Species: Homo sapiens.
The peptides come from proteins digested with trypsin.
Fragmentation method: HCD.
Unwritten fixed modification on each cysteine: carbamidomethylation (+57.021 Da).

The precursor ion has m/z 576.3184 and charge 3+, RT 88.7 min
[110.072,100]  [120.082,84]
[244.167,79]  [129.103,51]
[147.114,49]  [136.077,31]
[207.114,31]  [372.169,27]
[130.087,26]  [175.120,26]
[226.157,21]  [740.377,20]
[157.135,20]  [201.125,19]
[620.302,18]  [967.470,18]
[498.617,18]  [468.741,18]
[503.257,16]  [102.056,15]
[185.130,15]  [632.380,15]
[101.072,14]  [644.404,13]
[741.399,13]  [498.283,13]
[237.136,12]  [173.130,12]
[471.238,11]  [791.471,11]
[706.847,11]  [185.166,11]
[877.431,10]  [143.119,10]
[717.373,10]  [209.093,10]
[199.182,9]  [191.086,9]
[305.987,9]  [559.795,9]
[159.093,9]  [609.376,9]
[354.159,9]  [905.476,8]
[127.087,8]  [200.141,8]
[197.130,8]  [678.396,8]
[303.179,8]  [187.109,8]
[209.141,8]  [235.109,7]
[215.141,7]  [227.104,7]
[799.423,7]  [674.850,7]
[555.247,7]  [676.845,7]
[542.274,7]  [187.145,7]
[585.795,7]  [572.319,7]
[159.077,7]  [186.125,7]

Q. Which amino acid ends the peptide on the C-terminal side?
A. That is lysine (K).

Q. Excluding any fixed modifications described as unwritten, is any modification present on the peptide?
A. None to report.

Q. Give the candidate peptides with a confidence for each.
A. SFHVISQHFSSLLPK (0.99)

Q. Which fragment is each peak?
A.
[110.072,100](Imm-H)  [120.082,84](Imm-F)
[244.167,79](y2)  [129.103,51](y1-18)
[147.114,49](y1)  [136.077,31](?)
[207.114,31](a2)  [372.169,27](b3)
[130.087,26](y1-17)  [175.120,26](?)
[226.157,21](y2-18)  [740.377,20](?)
[157.135,20](?)  [201.125,19](int IS)
[620.302,18](b11-18^2)  [967.470,18](?)
[498.617,18](y13^3 M+1)  [468.741,18](b8^2)
[503.257,16](?)  [102.056,15](?)
[185.130,15](?)  [632.380,15](?)
[101.072,14](Imm-Q)  [644.404,13](y6)
[741.399,13](?)  [498.283,13](y13^3)
[237.136,12](int HV)  [173.130,12](int IS-28)
[471.238,11](b4)  [791.471,11](y7)
[706.847,11](?)  [185.166,11](?)
[877.431,10](?)  [143.119,10](?)
[717.373,10](?)  [209.093,10](?)
[199.182,9](?)  [191.086,9](?)
[305.987,9](?)  [559.795,9](?)
[159.093,9](?)  [609.376,9](?)
[354.159,9](b3-18)  [905.476,8](?)
[127.087,8](?)  [200.141,8](?)
[197.130,8](?)  [678.396,8](y12^2)
[303.179,8](?)  [187.109,8](?)
[209.141,8](int HV-28)  [235.109,7](b2)
[215.141,7](?)  [227.104,7](?)
[799.423,7](?)  [674.850,7](?)
[555.247,7](?)  [676.845,7](b12-18^2)
[542.274,7](b9^2)  [187.145,7](?)
[585.795,7](b10^2)  [572.319,7](y10^2)
[159.077,7](?)  [186.125,7](?)